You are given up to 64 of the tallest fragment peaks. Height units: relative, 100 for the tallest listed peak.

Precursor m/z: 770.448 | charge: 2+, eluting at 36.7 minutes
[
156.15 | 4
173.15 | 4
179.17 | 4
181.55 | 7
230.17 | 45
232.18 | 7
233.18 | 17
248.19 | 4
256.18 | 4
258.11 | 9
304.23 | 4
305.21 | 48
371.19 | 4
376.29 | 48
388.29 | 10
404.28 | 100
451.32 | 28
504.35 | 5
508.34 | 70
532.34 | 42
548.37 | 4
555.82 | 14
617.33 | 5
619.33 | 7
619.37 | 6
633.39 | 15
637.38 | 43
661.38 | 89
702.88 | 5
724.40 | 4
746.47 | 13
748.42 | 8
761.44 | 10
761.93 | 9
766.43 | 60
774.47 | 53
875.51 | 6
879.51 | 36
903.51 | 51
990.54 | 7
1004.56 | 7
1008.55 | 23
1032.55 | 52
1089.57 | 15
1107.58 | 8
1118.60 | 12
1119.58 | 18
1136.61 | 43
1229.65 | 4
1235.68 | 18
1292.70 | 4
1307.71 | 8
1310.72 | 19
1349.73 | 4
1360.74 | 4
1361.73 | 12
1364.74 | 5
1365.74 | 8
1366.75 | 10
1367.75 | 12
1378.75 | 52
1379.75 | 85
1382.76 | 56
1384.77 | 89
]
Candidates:
- [+304.2071]-VQEIEEGK[+304.2071] | 0.99
PTMs: a TMTpro tag on the N-terminus and a TMTpro tag on K8 | Molecular formula: C55[13C]14H116N12[15N]4O22 | Monoisotopic mass: 1538.8801 Da | Explained intensity: 63% | Protein match: Nesprin-1 (Syne1, Q6ZWR6) | Position in protein: 5415-5422 | Stretches of unproven order: none
Labelled peaks: internal QE (258.11) | cleaved tag (305.21) | internal QEI (371.19) | a1+ (376.29) | b1+ (404.28) | y1+ (451.32) | a2+ (504.35) | y2+ (508.34) | b2+ (532.34) | y3-H2O+ (619.37) | a3+ (633.39) | y3+ (637.38) | b3+ (661.38) | a4+ (746.47) | y4-H2O+ (748.42) | parent-H2O++ (761.44) | parent-NH3++ (761.93) | y4+ (766.43) | b4+ (774.47) | a5+ (875.51) | y5+ (879.51) | b5+ (903.51) | y6-H2O+ (990.54) | a6+ (1004.56) | y6+ (1008.55) | b6+ (1032.55) | b7+ (1089.57) | y7-H2O+ (1118.60) | y7-NH3+ (1119.58) | y7+ (1136.61)

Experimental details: The sample under study is from Mus musculus. Digestion of the proteins employed trypsin. MS2 spectra: HCD, acquired on Orbitrap Eclipse.